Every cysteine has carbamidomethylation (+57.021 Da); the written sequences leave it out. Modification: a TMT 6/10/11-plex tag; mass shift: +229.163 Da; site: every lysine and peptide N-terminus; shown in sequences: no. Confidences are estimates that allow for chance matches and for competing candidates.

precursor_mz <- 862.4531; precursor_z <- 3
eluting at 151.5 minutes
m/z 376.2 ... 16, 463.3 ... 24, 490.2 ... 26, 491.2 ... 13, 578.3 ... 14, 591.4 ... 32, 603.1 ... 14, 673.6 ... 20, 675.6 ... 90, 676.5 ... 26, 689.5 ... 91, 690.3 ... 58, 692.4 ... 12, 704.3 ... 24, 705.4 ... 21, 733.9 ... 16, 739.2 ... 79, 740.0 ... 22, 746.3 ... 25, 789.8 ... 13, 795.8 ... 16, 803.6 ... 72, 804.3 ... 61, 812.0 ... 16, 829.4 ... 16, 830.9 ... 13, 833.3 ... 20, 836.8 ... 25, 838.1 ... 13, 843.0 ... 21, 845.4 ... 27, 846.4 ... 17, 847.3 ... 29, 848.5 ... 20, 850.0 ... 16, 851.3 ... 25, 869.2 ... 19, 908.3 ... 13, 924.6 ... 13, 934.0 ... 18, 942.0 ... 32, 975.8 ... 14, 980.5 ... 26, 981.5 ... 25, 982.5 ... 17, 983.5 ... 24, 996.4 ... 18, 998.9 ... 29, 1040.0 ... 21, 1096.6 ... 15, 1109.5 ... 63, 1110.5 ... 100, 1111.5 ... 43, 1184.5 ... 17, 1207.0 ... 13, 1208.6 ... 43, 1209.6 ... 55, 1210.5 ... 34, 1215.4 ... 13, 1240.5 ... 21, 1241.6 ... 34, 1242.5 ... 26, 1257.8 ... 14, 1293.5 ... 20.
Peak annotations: {"490.2": "y(4) or b(2)", "591.4": "b(3)", "603.1": "y(5)", "673.6": "y(11) 2+", "689.5": "b(11) 2+", "704.3": "y(6)", "739.2": "b(12) 2+", "795.8": "y(14) 2+", "803.6": "b(13) 2+", "942.0": "b(15) 2+", "980.5": "y(8)", "1096.6": "b(8)", "1109.5": "y(9)", "1208.6": "y(10)", "1240.5": "b(10)"}
ID: FLTPGYSTSGHVELYTISVER
Probability correct: 99%
Lower-ranked matches: none close
Mods: only the fixed ones
Molecular formula: C115[13C]4H182N27[15N]O36
Calculated mass: 2584.3376 Da
Explained intensity: 32%
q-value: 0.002
Protein's organism: Homo sapiens

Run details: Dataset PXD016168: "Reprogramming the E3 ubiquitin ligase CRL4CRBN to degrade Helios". This sample is of Homo sapiens origin. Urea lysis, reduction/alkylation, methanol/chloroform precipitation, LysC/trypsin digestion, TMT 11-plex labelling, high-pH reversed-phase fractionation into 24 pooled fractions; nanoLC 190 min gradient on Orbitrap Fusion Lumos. Sample conditions: run type: fraction series; strain: Jurkat; material: cells; health: T-cell acute lymphoblastic leukemia cell line; time: 4 hours; tmt channels: vehicle (DMSO) x3, ALV1 1 µM, ALV2 1 µM; fraction: 4. Cleaved with trypsin. Instrument: Orbitrap Fusion Lumos; fragmentation: CID. Fragment masses are of low resolution, good to about 0.5 m/z.